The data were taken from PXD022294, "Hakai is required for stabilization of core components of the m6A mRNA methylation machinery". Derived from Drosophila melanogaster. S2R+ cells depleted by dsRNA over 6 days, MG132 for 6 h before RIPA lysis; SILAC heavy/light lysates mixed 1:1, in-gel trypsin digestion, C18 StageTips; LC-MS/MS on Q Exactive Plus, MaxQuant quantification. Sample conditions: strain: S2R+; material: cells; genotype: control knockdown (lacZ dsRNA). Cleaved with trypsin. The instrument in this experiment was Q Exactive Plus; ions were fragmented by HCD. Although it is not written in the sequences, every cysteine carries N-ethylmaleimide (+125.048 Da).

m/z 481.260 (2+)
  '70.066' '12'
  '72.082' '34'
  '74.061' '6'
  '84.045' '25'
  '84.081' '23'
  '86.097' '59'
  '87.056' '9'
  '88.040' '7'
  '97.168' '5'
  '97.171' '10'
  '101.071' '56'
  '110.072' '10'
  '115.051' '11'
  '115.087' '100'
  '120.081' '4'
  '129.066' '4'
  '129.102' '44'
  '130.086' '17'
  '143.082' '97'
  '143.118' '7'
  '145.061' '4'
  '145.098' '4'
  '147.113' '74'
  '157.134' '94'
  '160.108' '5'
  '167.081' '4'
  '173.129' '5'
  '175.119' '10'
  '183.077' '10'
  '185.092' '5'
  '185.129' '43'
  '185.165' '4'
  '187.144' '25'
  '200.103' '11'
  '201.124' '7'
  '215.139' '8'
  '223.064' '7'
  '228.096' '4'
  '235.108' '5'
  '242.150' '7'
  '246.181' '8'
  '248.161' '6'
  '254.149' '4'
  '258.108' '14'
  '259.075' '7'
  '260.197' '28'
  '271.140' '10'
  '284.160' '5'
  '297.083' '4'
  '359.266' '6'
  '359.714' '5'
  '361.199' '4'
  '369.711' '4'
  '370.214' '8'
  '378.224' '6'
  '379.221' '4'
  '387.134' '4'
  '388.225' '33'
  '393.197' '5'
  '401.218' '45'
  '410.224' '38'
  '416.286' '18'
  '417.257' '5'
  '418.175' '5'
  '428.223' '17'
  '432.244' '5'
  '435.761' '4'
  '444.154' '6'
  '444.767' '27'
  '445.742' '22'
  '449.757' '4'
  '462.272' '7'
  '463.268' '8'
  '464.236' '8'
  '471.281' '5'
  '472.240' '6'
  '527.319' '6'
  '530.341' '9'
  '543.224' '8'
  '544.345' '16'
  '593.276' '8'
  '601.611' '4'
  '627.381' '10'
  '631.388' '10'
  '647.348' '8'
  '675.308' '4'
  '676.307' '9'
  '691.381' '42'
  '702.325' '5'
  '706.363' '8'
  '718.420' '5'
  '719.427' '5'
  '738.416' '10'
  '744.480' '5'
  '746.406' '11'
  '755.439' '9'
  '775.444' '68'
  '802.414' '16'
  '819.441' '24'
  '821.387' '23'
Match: AAQM(ox)QGVLK (prob. 99%)
Formula: C40H72N12O13S; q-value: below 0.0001; Organism: Drosophila melanogaster; Precursor neutral mass: 960.505 Da; Residues the ladder does not order: none
Fragment matches: imm V (72.082); imm Q-17 (84.045); imm K-17 (84.081); imm L/I (86.097); imm Q (101.071); a2 (115.087); y1-18 (129.102); y1-17 (130.086); b2 (143.082); y1 (147.113); y2 (260.197); b3 (271.140); y3 (359.266); y7-64^2 (378.224); y7^2 (410.224); y4 (416.286); b4 (418.175); y8^2 (445.742); y5-17 (527.319); y5 (544.345); y6-64 (627.381); y6 (691.381); b7 (702.325); y7-64 (755.439); y7-17 (802.414); y7 (819.441)
Another precursor seems to contribute: AADLESETK (2+, m/z 482.24): y2 (248.161); b3 (258.108); y4 (464.236); y5 (593.276); y6 (706.363); y7 (821.387)